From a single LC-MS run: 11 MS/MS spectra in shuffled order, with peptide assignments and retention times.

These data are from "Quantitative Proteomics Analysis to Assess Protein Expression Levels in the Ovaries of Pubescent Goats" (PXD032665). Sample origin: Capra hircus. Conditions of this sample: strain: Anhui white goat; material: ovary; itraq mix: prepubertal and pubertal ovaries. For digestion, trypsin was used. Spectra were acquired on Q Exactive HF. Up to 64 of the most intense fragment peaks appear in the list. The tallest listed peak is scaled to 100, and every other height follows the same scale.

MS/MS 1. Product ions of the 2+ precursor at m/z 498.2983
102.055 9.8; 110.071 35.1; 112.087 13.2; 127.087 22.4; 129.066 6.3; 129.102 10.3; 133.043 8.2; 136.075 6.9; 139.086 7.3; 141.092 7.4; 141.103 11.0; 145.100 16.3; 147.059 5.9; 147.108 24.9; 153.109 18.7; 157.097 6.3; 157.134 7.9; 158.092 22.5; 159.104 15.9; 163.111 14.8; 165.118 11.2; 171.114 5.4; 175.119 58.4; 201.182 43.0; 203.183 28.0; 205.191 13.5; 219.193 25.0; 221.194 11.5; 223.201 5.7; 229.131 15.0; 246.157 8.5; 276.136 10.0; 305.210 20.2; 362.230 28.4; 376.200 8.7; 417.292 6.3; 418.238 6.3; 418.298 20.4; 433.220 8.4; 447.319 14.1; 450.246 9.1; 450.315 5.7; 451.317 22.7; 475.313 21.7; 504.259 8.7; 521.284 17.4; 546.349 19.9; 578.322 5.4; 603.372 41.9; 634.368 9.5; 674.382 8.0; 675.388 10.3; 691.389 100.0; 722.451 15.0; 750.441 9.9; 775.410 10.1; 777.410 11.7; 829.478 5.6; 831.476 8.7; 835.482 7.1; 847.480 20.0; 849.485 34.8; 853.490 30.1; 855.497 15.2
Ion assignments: 112.087 is immonium R-NH3, 158.092 is y1-NH3, 175.119 is y1, 229.131 is y2-NH3, 246.157 is y2, 276.136 is int. AGF, 305.210 is tag ion, 362.230 is b1, 376.200 is y3-NH3, 433.220 is y4-NH3, 447.319 is a2, 450.246 is y4, 475.313 is b2, 504.259 is y5-NH3, 521.284 is y5, 546.349 is b3, 603.372 is b4, 634.368 is y6, 722.451 is a5, 750.441 is b5
First choice: (+304.21)-GLAGFAR
Assignment confidence: 0.98
Runners-up: none close
tR = 34.1 min

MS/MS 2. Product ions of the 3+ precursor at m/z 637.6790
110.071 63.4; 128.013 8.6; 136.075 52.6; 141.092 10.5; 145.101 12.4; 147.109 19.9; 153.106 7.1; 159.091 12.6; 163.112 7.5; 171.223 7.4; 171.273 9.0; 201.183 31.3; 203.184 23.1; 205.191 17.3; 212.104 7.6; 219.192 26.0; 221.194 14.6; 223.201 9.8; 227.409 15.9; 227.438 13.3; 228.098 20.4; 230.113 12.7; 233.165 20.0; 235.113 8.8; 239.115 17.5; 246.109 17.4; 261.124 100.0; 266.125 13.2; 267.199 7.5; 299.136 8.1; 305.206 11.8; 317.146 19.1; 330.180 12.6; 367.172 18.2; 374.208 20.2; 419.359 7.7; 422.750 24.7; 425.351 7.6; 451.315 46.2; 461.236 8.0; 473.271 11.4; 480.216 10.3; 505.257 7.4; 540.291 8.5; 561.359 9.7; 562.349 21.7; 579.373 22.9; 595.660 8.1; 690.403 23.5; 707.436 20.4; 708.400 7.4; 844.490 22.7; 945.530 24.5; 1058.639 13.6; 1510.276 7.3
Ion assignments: 110.071 is immonium H, 136.075 is immonium Y, 212.104 is int. SAA-H2O, 228.098 is int. SSA-H2O, 230.113 is int. SAA, 246.109 is int. SSA, 261.124 is b2, 266.125 is int. HQ, 317.146 is int. SSAA, 367.172 is int. THQ, 374.208 is b3, 422.750 is y4 2+, 451.315 is y1, 461.236 is b4, 473.271 is y5 2+, 562.349 is y2-NH3, 579.373 is y2, 690.403 is y3-NH3, 707.436 is y3, 844.490 is y4, 945.530 is y5, 1058.639 is y6
First choice: (+42.01)-AFLSSAAYLTHQQK(+304.21)
Assignment confidence: 0.99
Runners-up: none close
tR = 51.1 min

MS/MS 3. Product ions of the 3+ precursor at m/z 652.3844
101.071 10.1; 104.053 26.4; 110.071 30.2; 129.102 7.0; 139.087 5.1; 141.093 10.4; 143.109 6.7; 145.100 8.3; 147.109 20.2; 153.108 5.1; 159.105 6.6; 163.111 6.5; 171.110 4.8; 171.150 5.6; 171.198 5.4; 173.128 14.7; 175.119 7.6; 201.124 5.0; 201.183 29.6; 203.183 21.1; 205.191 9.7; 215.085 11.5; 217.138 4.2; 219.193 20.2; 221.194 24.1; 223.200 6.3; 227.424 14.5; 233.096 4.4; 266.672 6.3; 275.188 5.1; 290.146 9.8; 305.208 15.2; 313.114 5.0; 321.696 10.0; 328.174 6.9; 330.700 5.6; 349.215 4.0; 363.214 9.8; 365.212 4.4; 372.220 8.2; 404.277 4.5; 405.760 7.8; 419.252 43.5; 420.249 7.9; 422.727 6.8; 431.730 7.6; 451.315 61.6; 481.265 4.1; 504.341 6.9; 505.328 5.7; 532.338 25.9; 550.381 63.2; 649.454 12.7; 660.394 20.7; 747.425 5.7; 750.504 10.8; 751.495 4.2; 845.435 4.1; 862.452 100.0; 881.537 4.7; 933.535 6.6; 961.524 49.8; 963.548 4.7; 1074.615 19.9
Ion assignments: 101.071 is immonium Q, 104.053 is immonium M, 215.085 is int. MT-H2O, 233.096 is int. MT, 305.208 is tag ion, 419.252 is b1, 451.315 is y1, 504.341 is a2, 532.338 is b2, 550.381 is y2, 649.454 is y3, 660.394 is b3, 747.425 is b4, 750.504 is y4, 845.435 is b5-NH3, 862.452 is b5, 881.537 is y5, 961.524 is b6, 1074.615 is b7
First choice: (+304.21)-NLQSDVLMTVVK(+304.21)
Assignment confidence: 0.99
Runners-up: none close
tR = 49.0 min

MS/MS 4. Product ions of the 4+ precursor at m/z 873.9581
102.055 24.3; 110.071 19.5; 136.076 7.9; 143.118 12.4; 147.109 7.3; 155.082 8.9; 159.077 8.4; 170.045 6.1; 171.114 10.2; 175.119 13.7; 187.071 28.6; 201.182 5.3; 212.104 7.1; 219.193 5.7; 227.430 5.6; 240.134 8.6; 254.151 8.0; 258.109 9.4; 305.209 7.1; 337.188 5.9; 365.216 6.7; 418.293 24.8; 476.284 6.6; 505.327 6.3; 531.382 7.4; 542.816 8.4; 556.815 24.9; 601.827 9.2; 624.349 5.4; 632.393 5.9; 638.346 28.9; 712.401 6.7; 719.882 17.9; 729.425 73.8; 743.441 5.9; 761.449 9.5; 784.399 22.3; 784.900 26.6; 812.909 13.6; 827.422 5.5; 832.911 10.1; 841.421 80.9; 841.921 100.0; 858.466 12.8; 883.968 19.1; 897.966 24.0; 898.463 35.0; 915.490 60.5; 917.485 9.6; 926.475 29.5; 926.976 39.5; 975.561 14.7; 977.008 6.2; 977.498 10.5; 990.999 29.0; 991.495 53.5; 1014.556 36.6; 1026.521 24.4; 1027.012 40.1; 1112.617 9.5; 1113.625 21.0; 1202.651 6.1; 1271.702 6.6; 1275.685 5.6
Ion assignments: 102.055 is immonium E, 110.071 is immonium H, 136.076 is immonium Y, 143.118 is int. GI-CO, 155.082 is int. PG, 159.077 is int. AS, 171.114 is int. GI, 175.119 is y1, 187.071 is int. EG, 254.151 is int. PGV, 258.109 is int. GEA, 365.216 is y7 2+, 418.293 is b1, 476.284 is y4, 531.382 is b2, 556.815 is b7 2+, 638.346 is b8 2+, 712.401 is y7-NH3, 719.882 is b9 2+, 729.425 is y7, 784.399 is b10 2+, 784.900 is b10 2+ M+1, 812.909 is b11 2+, 841.421 is b12 2+, 841.921 is b12 2+ M+1, 858.466 is y8, 897.966 is b13 2+, 898.463 is y9-NH3, 915.490 is y9, 926.475 is b14 2+, 926.976 is b14 2+ M+1, 975.561 is b6, 990.999 is b15 2+, 991.495 is b15 2+ M+1, 1014.556 is y10, 1026.521 is b16 2+, 1112.617 is b7, 1113.625 is y11, 1271.702 is y13, 1275.685 is b8
First choice: (+304.21)-ILTVEDHYYEGGIGEAVASAVVGEPGVTVTR
Assignment confidence: 0.99
Runners-up: none close
tR = 56.8 min

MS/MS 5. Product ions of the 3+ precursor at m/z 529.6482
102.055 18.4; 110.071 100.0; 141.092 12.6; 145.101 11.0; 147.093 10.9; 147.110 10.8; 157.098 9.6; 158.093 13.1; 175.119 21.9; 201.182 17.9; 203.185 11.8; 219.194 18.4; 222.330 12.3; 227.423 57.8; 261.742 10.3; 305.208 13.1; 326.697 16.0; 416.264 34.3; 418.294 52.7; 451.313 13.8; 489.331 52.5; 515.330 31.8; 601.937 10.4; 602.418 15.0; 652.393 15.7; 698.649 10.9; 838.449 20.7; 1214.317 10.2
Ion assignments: 102.055 is immonium E, 110.071 is immonium H, 157.098 is int. VG, 158.093 is y1-NH3, 175.119 is y1, 326.697 is y6 2+, 416.264 is y4, 418.294 is b1, 489.331 is b2, 515.330 is y5, 602.418 is b3, 652.393 is y6, 838.449 is y8
First choice: (+304.21)-LALFGEHVGALR
Assignment confidence: 0.99
Runners-up: none close
tR = 50.4 min

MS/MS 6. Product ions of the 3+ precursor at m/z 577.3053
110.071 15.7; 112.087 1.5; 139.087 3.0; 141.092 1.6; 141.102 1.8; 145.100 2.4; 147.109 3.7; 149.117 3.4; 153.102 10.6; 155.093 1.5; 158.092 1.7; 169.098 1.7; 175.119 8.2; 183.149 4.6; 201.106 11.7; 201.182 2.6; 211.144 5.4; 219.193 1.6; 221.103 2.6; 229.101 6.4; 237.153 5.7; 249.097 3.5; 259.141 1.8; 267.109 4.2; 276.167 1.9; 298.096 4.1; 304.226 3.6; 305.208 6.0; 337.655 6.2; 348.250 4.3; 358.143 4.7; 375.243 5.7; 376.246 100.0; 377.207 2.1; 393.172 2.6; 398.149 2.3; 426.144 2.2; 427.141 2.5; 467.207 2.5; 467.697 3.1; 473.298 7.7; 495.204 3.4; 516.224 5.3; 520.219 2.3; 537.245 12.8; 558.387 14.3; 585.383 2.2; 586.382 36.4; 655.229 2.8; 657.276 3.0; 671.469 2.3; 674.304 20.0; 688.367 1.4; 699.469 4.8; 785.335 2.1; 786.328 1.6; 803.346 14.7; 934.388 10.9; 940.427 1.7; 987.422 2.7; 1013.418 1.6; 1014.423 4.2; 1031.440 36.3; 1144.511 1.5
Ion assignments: 110.071 is immonium H, 112.087 is immonium R-NH3, 158.092 is y1-NH3, 175.119 is y1, 183.149 is int. PL-CO, 201.106 is int. PM-CO, 211.144 is int. PL, 229.101 is int. PM, 249.097 is int. EH-H2O, 259.141 is y2-NH3, 267.109 is int. EH, 276.167 is y2, 298.096 is int. HC(+57.02), 337.655 is y5 2+, 358.143 is int. PME, 376.246 is b1, 393.172 is y6-H2O 2+, 398.149 is int. MEH, 427.141 is int. EHC(+57.02), 467.697 is y7 2+, 473.298 is b2, 495.204 is int. PMEH, 516.224 is y8 2+, 520.219 is y4-NH3, 537.245 is y4, 558.387 is a3, 586.382 is b3, 655.229 is int. PMEHC(+57.02), 657.276 is y5-NH3, 674.304 is y5, 699.469 is b4, 785.335 is y6-H2O, 803.346 is y6, 934.388 is y7, 1031.440 is y8
First choice: (+304.21)-APLIPMEHC(+57.02)TTR
Assignment confidence: 0.99
Runners-up: none close
tR = 35.1 min

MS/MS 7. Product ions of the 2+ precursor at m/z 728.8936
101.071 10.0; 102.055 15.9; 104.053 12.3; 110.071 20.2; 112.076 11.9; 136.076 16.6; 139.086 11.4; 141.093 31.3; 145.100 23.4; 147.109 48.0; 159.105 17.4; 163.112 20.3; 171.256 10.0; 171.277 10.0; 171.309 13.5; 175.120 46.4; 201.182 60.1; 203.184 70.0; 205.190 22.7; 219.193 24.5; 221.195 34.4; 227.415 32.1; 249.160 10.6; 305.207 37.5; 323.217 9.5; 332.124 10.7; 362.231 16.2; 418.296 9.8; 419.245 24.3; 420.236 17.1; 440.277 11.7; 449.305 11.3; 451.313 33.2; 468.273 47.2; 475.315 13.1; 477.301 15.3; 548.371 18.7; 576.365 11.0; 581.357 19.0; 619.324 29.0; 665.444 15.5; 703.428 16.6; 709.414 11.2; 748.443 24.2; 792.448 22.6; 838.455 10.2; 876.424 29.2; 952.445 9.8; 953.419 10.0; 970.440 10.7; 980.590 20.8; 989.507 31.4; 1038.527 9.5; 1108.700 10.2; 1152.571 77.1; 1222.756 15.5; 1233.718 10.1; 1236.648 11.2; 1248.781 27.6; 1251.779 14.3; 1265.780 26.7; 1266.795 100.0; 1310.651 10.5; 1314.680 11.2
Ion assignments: 101.071 is immonium Q, 102.055 is immonium E, 104.053 is immonium M, 136.076 is immonium Y, 175.120 is y1, 332.124 is int. AEM, 419.245 is y3, 440.277 is a1, 468.273 is b1, 581.357 is b2, 619.324 is y5, 709.414 is b3, 838.455 is b4, 876.424 is y7, 989.507 is y8, 1038.527 is b6, 1152.571 is b7-NH3
First choice: (+304.21)-YIQEAEMLR
Assignment confidence: 0.98
Runners-up: none close
tR = 43.8 min

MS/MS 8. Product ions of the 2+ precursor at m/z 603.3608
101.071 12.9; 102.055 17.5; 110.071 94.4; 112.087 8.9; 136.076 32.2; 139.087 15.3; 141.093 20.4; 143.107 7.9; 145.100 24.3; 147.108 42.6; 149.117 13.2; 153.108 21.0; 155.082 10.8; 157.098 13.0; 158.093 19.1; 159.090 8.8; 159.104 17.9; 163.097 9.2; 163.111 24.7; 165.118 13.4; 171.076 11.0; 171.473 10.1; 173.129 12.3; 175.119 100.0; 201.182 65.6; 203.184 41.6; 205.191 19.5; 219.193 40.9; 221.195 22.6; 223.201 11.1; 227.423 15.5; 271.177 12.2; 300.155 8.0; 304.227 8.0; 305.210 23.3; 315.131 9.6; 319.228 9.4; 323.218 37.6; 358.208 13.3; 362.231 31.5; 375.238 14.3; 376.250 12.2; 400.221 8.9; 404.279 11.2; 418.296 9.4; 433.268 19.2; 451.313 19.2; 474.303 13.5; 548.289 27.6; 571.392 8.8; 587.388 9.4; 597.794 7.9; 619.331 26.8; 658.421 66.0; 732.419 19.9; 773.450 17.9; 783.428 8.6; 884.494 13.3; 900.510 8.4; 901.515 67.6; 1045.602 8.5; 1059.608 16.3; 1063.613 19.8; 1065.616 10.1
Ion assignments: 101.071 is immonium Q, 112.087 is immonium R-NH3, 158.093 is y1-NH3, 175.119 is y1, 271.177 is y2-NH3, 300.155 is int. DAL, 305.210 is tag ion, 358.208 is y3-NH3, 375.238 is y3, 433.268 is b1, 474.303 is y4, 548.289 is b2, 587.388 is y5, 619.331 is b3, 658.421 is y6, 732.419 is b4, 773.450 is y7, 900.510 is b6-H2O
First choice: (+304.21)-QDALVSLR
Assignment confidence: 0.99
Runners-up: none close
tR = 37.1 min

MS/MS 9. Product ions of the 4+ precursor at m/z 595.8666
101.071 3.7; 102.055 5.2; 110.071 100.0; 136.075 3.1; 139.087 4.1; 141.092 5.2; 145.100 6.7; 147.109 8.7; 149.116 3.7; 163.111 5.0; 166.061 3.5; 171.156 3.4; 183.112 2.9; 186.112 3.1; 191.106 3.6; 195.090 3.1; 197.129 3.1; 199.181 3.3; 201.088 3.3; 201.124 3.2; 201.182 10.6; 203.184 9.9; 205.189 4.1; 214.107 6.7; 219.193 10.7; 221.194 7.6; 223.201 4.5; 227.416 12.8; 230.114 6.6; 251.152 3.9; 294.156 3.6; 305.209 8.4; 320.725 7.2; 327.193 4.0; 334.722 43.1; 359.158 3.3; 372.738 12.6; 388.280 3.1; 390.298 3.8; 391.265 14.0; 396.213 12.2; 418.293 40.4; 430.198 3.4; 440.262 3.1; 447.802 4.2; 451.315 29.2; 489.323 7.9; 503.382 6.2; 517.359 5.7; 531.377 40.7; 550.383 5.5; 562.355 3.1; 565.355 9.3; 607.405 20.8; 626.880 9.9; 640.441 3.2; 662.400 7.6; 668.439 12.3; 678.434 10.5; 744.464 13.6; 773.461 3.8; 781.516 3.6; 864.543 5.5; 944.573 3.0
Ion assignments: 101.071 is immonium Q, 102.055 is immonium E, 110.071 is immonium H, 183.112 is int. LS-H2O, 201.088 is int. EA, 201.124 is int. LS, 230.114 is int. TQ, 294.156 is int. HGV, 305.209 is tag ion, 334.722 is b3 2+, 372.738 is y4 2+, 390.298 is a1, 391.265 is b4 2+, 418.293 is b1, 447.802 is b5 2+, 451.315 is y1, 489.323 is b6-H2O 2+, 503.382 is a2, 531.377 is b2, 550.383 is y2, 562.355 is b7 2+, 607.405 is y3, 626.880 is b8 2+, 640.441 is a3, 662.400 is b9 2+, 668.439 is b3, 744.464 is y4, 781.516 is b4, 944.573 is y6
First choice: (+304.21)-ILHLLTQEALSIHGVK(+304.21)
Assignment confidence: 0.99
Runners-up: none close
tR = 57.5 min

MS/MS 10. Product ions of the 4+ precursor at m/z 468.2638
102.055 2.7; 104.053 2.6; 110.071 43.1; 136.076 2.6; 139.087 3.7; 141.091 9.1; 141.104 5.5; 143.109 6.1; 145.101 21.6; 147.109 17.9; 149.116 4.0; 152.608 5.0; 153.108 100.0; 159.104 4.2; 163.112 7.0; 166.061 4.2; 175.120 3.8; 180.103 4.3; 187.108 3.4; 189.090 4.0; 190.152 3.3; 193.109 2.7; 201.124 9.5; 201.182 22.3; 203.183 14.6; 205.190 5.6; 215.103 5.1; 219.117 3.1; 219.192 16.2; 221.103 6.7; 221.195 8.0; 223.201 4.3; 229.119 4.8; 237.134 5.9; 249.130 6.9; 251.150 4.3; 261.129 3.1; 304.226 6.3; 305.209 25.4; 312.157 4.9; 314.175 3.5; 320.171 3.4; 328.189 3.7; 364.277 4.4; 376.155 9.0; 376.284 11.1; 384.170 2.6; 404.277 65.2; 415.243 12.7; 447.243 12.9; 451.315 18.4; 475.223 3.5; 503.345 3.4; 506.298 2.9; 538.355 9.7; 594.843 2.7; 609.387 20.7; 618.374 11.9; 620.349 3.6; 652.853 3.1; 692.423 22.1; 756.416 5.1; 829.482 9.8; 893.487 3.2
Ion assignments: 104.053 is immonium M, 110.071 is immonium H, 305.209 is tag ion, 376.284 is a1, 384.170 is int. M(+15.99)VH, 404.277 is b1, 415.243 is y5-CH4SO 2+, 447.243 is y5 2+, 451.315 is y1, 475.223 is int. VDLM(+15.99), 503.345 is b2, 538.355 is y2, 609.387 is y3, 618.374 is b3, 692.423 is y4-CH4SO, 756.416 is y4, 829.482 is y5-CH4SO, 893.487 is y5
First choice: (+304.21)-VVDLM(+15.99)VHM(+15.99)ASK(+304.21)
Assignment confidence: 0.99
Runners-up: none close
tR = 34.1 min

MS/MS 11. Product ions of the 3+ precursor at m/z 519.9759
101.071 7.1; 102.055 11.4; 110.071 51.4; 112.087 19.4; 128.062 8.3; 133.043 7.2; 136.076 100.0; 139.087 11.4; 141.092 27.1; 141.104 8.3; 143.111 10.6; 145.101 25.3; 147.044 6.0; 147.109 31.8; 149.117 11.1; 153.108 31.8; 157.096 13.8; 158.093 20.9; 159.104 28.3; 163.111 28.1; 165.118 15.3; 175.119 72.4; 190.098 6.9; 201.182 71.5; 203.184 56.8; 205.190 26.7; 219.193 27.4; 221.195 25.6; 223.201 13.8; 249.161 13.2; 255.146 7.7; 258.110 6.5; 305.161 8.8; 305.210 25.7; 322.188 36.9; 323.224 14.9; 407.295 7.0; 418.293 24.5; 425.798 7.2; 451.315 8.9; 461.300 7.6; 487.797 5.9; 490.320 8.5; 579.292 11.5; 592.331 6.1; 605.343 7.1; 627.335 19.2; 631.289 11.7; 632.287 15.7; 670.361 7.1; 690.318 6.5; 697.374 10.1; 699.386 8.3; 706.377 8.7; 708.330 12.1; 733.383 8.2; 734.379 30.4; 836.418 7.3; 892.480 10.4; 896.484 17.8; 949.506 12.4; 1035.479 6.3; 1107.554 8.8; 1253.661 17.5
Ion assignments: 101.071 is immonium Q, 102.055 is immonium E, 112.087 is immonium R-NH3, 158.093 is y1-NH3, 175.119 is y1, 305.161 is y2-NH3, 305.210 is tag ion, 322.188 is y2, 418.293 is b1, 425.798 is b2 2+, 490.320 is b3 2+, 579.292 is y4, 690.318 is y5-H2O, 708.330 is y5
First choice: (+304.21)-LK(+304.21)EQEFR
Assignment confidence: 0.95
Runners-up: none close
tR = 28.8 min